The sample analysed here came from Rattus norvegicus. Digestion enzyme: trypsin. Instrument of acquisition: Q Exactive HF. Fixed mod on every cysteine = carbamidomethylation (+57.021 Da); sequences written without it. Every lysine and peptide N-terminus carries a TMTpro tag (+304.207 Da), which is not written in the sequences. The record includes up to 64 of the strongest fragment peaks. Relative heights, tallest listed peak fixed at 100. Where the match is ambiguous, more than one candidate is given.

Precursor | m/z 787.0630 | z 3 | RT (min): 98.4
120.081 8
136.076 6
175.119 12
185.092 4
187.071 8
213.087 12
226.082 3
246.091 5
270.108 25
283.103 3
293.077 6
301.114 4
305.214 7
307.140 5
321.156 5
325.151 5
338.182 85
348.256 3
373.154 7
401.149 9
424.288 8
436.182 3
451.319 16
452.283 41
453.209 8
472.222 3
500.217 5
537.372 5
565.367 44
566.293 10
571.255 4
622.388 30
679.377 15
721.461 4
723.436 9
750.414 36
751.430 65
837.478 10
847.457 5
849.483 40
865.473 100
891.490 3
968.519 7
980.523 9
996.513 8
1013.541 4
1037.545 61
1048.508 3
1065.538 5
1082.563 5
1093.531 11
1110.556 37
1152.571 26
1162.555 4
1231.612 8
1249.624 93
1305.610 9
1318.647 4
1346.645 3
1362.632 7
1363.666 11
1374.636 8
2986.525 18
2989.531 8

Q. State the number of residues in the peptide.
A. A total of 18 residues.

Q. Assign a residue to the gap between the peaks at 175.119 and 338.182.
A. Spacing 163.063 -> tyrosine (Y), residue mass 163.063.

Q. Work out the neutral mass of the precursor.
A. 2358.167 Da, calculated as (m/z − 1.00728) × 3.

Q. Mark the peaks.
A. 175.12 [y(1)], 338.18 [y(2)], 453.21 [y(3)], 566.29 [y(4)], 679.38 [y(5)], 750.41 [y(6)], 849.48 [y(7)], 980.52 [y(8)], 1037.55 [y(9)], 1152.57 [y(10)], 1249.62 [y(11)], 1363.67 [y(12)], 452.28 [b(1)], 565.37 [b(2)], 622.39 [b(3)], 751.43 [b(4)], 865.47 [b(5)], 996.51 [b(6)], 1110.56 [b(7)], 321.16 [y(2)-NH3], 436.18 [y(3)-NH3], 1231.61 [y(11)-H2O], 1346.65 [y(12)-NH3], 847.46 [b(5)-H2O], 1093.53 [b(7)-NH3], 1305.61 [b(9)-NH3], 1362.63 [b(10)-NH3], 424.29 [a(1)], 537.37 [a(2)], 723.44 [a(4)], 837.48 [a(5)], 968.52 [a(6)], 1082.56 [a(7)], 185.09 [PD-CO internal], 187.07 [GE internal], 213.09 [PD internal], 246.09 [NM internal], 270.11 [PDG internal], 283.10 [GEN-H2O internal], 301.11 [GEN internal], 401.15 [PDGM internal], 500.22 [PDGMV internal], 571.26 [PDGMVA internal], 120.08 [immonium F], 136.08 [immonium Y], 305.21 [cleaved tag]

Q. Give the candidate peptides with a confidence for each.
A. FIGENMNPDGMVALLDYR
Confidence: confident, 99%
Alternative assignments: -

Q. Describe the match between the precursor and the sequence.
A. We calculate m/z 787.0630, so the error is 0.0 ppm.

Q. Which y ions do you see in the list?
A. y1, y2, y3, y4, y5, y6, y7, y8, y9, y10, y11 and y12.

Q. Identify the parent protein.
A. Translationally-controlled tumor protein (Tpt1, P63029), residues 135 to 152 (shared; other genes: 1).